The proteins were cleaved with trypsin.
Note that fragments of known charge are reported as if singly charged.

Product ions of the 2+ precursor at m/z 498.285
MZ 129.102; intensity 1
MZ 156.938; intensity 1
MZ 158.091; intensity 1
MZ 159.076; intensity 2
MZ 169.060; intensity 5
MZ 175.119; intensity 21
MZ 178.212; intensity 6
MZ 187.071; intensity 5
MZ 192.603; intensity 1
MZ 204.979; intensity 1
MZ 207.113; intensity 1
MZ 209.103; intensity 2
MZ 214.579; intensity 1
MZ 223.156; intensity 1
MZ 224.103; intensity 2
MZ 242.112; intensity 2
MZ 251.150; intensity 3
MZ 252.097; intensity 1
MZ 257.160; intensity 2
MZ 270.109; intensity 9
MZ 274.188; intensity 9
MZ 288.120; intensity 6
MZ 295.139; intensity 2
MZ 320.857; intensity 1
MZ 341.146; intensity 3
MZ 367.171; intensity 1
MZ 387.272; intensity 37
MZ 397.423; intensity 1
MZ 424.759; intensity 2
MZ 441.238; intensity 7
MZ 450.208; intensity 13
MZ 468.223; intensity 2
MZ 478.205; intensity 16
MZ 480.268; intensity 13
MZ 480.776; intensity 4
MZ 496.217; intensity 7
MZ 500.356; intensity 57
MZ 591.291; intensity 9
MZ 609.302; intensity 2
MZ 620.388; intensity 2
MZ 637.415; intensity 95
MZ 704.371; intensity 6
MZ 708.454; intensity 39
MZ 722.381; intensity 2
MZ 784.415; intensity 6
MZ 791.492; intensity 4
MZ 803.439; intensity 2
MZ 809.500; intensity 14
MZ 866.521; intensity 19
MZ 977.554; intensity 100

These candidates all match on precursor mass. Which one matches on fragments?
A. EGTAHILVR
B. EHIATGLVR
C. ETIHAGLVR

Answer: A

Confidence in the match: 0.99
Annotation:
m/z 175.119: y_1
m/z 274.188: y_2
m/z 387.272: y_3
m/z 500.356: y_4
m/z 637.415: y_5
m/z 708.454: y_6
m/z 809.500: y_7
m/z 866.521: y_8
m/z 187.071: b_2
m/z 288.120: b_3
m/z 496.217: b_5
m/z 609.302: b_6
m/z 722.381: b_7
m/z 158.091: y_1-NH3
m/z 257.160: y_2-NH3
m/z 620.388: y_5-NH3
m/z 791.492: y_7-H2O
m/z 424.759: y_8-H2O++
m/z 169.060: b_2-H2O
m/z 270.109: b_3-H2O
m/z 341.146: b_4-H2O
m/z 478.205: b_5-H2O
m/z 591.291: b_6-H2O
m/z 704.371: b_7-H2O
m/z 803.439: b_8-H2O
m/z 159.076: a_2
m/z 468.223: a_5
m/z 209.103: int AH
m/z 223.156: int HI-CO
m/z 251.150: int HI
m/z 367.171: int GTAH